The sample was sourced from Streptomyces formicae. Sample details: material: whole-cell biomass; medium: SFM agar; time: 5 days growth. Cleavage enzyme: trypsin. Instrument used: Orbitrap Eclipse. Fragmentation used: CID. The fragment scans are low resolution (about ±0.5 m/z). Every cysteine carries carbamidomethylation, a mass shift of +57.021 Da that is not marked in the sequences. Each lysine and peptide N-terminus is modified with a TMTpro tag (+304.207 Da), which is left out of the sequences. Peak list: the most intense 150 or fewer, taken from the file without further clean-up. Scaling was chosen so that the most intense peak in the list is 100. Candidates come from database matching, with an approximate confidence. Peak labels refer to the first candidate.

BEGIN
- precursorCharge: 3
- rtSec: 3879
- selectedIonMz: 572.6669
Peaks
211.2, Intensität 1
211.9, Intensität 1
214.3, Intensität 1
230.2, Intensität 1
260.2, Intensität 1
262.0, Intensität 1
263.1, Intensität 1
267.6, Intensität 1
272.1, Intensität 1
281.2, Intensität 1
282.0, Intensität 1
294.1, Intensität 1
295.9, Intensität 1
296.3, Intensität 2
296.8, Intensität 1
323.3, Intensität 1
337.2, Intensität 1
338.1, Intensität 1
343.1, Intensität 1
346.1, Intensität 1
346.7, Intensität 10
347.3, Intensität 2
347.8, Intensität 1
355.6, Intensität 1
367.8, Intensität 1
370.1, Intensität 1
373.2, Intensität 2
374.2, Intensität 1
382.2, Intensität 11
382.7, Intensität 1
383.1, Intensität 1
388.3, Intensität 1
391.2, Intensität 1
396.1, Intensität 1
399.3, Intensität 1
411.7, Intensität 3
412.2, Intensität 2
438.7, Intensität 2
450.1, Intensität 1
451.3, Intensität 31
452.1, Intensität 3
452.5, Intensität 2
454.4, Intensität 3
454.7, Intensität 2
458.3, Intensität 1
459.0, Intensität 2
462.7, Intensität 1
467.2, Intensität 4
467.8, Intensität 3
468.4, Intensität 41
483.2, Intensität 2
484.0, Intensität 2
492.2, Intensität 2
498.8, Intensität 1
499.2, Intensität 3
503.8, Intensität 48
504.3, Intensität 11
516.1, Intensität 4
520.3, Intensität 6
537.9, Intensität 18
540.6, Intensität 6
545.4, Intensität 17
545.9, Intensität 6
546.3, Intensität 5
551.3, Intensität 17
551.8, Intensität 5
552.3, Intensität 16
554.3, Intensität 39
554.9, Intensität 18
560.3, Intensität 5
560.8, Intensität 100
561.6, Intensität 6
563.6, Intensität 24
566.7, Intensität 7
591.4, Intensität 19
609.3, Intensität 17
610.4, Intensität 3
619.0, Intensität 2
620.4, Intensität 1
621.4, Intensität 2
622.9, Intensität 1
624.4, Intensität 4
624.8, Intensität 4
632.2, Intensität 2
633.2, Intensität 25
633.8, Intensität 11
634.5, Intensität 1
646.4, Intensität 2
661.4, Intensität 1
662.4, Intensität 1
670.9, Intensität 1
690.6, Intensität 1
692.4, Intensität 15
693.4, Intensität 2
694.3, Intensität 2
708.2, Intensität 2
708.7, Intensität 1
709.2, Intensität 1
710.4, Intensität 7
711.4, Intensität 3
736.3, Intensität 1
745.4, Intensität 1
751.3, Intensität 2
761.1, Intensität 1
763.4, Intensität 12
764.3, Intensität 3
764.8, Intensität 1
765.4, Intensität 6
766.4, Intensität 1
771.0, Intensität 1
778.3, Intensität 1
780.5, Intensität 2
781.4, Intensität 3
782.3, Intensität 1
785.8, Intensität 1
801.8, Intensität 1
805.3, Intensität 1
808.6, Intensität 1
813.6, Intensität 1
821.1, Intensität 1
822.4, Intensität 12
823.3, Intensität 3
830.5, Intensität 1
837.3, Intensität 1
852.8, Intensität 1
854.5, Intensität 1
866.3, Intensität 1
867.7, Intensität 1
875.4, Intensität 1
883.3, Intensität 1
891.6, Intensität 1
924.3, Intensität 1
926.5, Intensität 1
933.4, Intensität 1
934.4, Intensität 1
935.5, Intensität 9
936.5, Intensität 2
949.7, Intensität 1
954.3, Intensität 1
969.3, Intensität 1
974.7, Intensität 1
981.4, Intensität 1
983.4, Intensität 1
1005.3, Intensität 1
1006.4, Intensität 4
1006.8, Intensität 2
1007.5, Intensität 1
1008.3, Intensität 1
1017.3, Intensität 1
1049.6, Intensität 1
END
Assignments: 382.2 (y5-H2O 2+), 411.7 (b5 2+), 451.3 (y1), 468.4 (b6 2+), 503.8 (b7 2+), 545.4 (b8-H2O 2+), 552.3 (y2), 554.3 (b8 2+), 591.4 (y3-H2O), 609.3 (y3), 610.4 (y3 isotope), 633.2 (b10 2+ or y10 2+), 692.4 (y4-H2O), 694.3 (b3), 710.4 (y4), 711.4 (y4 isotope), 763.4 (y5-H2O), 764.3 (y5-H2O isotope), 765.4 (b4), 766.4 (b4 isotope), 781.4 (y5), 782.3 (y5 isotope), 822.4 (b5), 823.3 (b5 isotope), 935.5 (b6), 936.5 (b6 isotope), 1006.4 (b7)
Likeliest peptide: M[+15.9949]ELAGIATGTK
Match probability: 99%
Chemical formula: C62[13C]14H132N14[15N]4O23S; Theoretical neutral mass: 1714.9785 Da; Backbone bonds with an ion: 8 of 10; Protein match: Alkyl hydroperoxide reductase E (KY5_2445c, A0A291Q7J0); Taxon: Streptomyces formicae; Observed mass: 1714.979 Da; Stretches of unproven order: M1-L3